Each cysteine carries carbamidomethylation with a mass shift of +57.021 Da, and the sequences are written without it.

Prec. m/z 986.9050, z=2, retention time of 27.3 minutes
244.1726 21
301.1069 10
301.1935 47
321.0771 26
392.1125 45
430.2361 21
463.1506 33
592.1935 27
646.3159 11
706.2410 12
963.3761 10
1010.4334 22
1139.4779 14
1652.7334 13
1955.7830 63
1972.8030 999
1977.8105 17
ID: CCAAENKEGCFSEEGPK
Estimated confidence: confident
Runners-up: none found
PTMs: only the fixed ones
Theoretical neutral mass: 1971.7761 Da
Mass error: +9.8 ppm
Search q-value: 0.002
Protein: Albumin (ALB, P49822)
Observed mass: 1971.795 Da
Stretches of unproven order: G9-F11, S12-E13, P16-K17
Peak labels:
parent 1972.8030
y3 301.1935
b3 392.1125
b4 463.1506
b5 592.1935
b2 321.0771
y9 1010.4334
y2 244.1726
y4 430.2361
y10 1139.4779
y15 1652.7334
b6 706.2410
y6 646.3159
b8 963.3761

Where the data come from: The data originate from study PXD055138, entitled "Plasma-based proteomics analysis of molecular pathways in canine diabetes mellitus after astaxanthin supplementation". Taxon: Canis lupus familiaris. Label-free plasma proteomics examined how diabetes mellitus alters the canine plasma proteome and whether 90 days of daily oral astaxanthin supplementation, given alongside standard treatment, shifts it. Diabetic dogs were sampled before (day 0) and after (day 90) supplementation, and clinically healthy dogs were sampled once as controls. Plasma samples were pooled within each group before analysis. Sample details: material: blood plasma (pooled within group); health: diabetes mellitus; time: day 0; method: nano-LC C18, positive mode, Q-TOF compact, label-free. The proteins had been digested by trypsin.